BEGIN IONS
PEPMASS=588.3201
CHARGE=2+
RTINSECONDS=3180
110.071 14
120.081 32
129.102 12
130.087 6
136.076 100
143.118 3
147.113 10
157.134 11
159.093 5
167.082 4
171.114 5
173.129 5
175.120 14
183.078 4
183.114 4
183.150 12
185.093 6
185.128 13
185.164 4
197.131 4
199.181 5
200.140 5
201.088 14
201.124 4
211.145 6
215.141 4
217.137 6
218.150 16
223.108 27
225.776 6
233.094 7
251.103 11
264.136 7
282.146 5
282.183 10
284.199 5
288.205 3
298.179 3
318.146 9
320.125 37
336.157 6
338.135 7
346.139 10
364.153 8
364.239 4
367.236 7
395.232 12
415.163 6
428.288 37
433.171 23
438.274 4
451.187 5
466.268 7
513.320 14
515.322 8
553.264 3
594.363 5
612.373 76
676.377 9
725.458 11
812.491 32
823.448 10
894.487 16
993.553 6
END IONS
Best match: [Acetyl]-ASYSLPSPIAK - 99%
Calculated mass: 1174.6234 Da | Share of listed intensity explained: 74% | Backbone bonds with an ion: 8 of 10 | Order taken from the database: A1-S2, P8-I9
Interpreted peaks: imm(Y) 136.08, y6 612.37, internal-SYS-H2O 320.13, y4 428.29, y8 812.49, internal-SY-CO 223.11, b4-H2O 433.17, y2 218.15, b2 201.09, internal-IA 185.13, y1-H2O 129.10, internal-LPSP 395.23, internal-LP-CO 183.15, internal-IA-CO 157.13, internal-SY 251.10, y7 725.46, y1 147.11, b3-H2O 346.14, internal-PIA 282.18, y5 515.32, b3 364.15, internal-SY-H2O 233.09, internal-SYS 338.14, internal-PSP-H2O 264.14, internal-PSPIA 466.27, a3 336.16, y1-NH3 130.09, internal-PS 185.09, internal-LP 211.15, y6-H2O 594.36, y2-H2O 200.14, b4 451.19, internal-PSP 282.15, b2-H2O 183.08, internal-PS-H2O 167.08, y2-NH3 201.12, y6-NH3(2+) 298.18

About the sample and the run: Proteolysis was carried out with trypsin. Fragmentation = HCD.